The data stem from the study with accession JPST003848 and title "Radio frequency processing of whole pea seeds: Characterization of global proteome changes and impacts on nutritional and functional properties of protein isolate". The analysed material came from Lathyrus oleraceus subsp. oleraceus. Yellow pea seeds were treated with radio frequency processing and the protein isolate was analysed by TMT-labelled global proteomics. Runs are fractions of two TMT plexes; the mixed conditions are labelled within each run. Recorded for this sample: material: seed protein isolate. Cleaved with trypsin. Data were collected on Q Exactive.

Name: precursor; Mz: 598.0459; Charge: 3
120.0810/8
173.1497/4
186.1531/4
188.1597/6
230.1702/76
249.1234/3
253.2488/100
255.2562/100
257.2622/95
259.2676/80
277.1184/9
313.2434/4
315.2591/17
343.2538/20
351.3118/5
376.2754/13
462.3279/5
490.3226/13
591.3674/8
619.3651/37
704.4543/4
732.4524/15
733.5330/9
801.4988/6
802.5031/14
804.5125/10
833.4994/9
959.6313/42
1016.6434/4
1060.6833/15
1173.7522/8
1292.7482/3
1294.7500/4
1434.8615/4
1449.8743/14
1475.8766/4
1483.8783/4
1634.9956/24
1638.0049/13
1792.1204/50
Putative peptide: (+229.16)-LFEITPEK(+229.16)K(+229.16)
Certainty: 99%
PTMs: a TMT 6/10/11-plex tag on the N-terminus, a TMT 6/10/11-plex tag on K8 and a TMT 6/10/11-plex tag on K9 | Chemical formula: C76[13C]12H145N14[15N]3O21 | Monoisotopic mass: 1791.1115 Da | Neutral mass: 1791.116 Da
Matched peaks:
120.0810  immonium F
230.1702  whole tag
315.2591  a1
343.2538  b1
376.2754  y1
462.3279  a2
490.3226  b2
591.3674  a3
619.3651  b3
704.4543  a4
732.4524  b4
733.5330  y2
833.4994  b5
959.6313  y4
1060.6833  y5
1173.7522  y6
1449.8743  y8
1792.1204  prec